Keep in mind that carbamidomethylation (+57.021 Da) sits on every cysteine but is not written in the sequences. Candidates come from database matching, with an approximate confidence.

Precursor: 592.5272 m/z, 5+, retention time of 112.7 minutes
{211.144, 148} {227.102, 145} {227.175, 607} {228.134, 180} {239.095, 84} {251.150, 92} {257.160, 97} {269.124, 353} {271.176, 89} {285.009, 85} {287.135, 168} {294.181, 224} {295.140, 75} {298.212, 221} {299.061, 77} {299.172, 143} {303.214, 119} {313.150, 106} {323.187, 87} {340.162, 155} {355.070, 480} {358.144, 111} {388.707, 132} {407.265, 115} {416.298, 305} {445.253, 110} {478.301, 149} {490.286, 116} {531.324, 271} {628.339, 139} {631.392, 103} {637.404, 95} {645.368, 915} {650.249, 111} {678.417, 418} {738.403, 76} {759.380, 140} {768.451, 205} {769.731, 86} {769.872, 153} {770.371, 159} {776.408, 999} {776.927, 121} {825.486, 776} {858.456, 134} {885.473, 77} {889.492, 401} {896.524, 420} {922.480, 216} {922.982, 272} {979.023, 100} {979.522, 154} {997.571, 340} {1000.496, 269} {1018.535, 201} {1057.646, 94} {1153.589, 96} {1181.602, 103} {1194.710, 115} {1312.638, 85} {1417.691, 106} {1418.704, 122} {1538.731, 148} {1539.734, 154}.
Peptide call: ILAVGAKPIIGHLHPEMYEIMNDIKR
Confidence: 0.99
PTMs: none
Calculated monoisotopic mass: 2957.5983 Da
Precursor error: +0.4 ppm
Bond coverage: 13 of 25
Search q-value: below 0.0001
Residues whose order the peaks leave open: V4-K7, P8-H14, P15-E16, K25-R26
What each peak is:
{211.144, 148} [int. PI] {227.102, 145} [int. PE] {227.175, 607} [b2] {228.134, 180} [int. AVG] {239.095, 84} [?] {251.150, 92} [int. HL] {257.160, 97} [y4-H2O²⁺] {269.124, 353} [?] {271.176, 89} [?] {285.009, 85} [?] {287.135, 168} [?] {294.181, 224} [?] {295.140, 75} [?] {298.212, 221} [b3] {299.061, 77} [?] {299.172, 143} [int. AVGA] {303.214, 119} [y2] {313.150, 106} [?] {323.187, 87} [y5²⁺] {340.162, 155} [?] {355.070, 480} [?] {358.144, 111} [int. PEM] {388.707, 132} [y6²⁺] {407.265, 115} [?] {416.298, 305} [y3] {445.253, 110} [y7²⁺] {478.301, 149} [?] {490.286, 116} [?] {531.324, 271} [y4] {628.339, 139} [y5-NH3] {631.392, 103} [int. PIIGHL] {637.404, 95} [?] {645.368, 915} [y5] {650.249, 111} [int. PEMYE] {678.417, 418} [?] {738.403, 76} [?] {759.380, 140} [y6-NH3] {768.451, 205} [?] {769.731, 86} [?] {769.872, 153} [y12²⁺] {770.371, 159} [y12²⁺ M+1] {776.408, 999} [y6] {776.927, 121} [?] {825.486, 776} [?] {858.456, 134} [?] {885.473, 77} [?] {889.492, 401} [y7] {896.524, 420} [?] {922.480, 216} [?] {922.982, 272} [?] {979.023, 100} [?] {979.522, 154} [?] {997.571, 340} [?] {1000.496, 269} [?] {1018.535, 201} [y8] {1057.646, 94} [?] {1153.589, 96} [y19²⁺] {1181.602, 103} [y9] {1194.710, 115} [?] {1312.638, 85} [y10] {1417.691, 106} [?] {1418.704, 122} [?] {1538.731, 148} [y12] {1539.734, 154} [y12 M+1].

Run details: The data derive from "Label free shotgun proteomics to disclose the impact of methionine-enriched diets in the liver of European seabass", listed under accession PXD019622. Sample: Dicentrarchus labrax. Sample conditions: material: liver; time: 85 days of feeding. Digestion: trypsin. The mass spectrometer was Q Exactive.